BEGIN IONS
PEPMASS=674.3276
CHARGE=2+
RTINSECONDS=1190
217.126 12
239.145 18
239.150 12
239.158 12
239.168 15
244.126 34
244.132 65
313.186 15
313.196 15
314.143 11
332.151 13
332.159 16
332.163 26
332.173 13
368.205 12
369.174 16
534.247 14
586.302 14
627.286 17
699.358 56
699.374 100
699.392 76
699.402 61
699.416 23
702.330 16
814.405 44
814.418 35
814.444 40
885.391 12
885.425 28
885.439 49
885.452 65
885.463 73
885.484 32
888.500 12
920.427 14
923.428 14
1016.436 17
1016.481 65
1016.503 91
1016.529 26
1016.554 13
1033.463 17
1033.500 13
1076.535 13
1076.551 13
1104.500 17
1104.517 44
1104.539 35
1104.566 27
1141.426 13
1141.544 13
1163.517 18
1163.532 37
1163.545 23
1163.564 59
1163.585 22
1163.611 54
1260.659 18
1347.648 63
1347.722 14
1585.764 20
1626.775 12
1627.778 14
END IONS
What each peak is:
| m/z | ion |
|---|---|
| 244.132 | y2 +PQ |
| 586.302 | y5 +RDA |
| 699.374 | y6 +I |
| 814.405 | y7 +D |
| 885.439 | y8 +A |
| 1016.481 | y9 +M |
| 1163.545 | y10 +F |
| 332.159 | b3 +SPF |
| 534.247 | b5 +MA |
| 1033.463 | b9 |
| 1104.517 | b10 +A |
| 314.143 | b3-H2O |
| 1016.436 | b9-NH3 |
| 1347.648 | prec |
Suggested sequence: SPFMADIRDAPQ
Confidence in the match: near certain
Competing matches: none
Mass error: +8.7 ppm | Matched intensity: 29%

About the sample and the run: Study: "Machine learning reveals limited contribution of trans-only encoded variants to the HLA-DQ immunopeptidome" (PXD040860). Taxonomy: Homo sapiens. Sample conditions: run type: fraction series; strain: IHW09063; material: HLA-homozygous B lymphoblastoid cells; medium: RPMI with 15% fetal bovine serum and sodium pyruvate; extract: HLA-DQ-bound peptides (SPVL3 antibody affinity eluate); fraction: RP-HPLC fraction 20. The peptides were not produced by a protease digestion step. Mass spectrometer: TripleTOF 5600.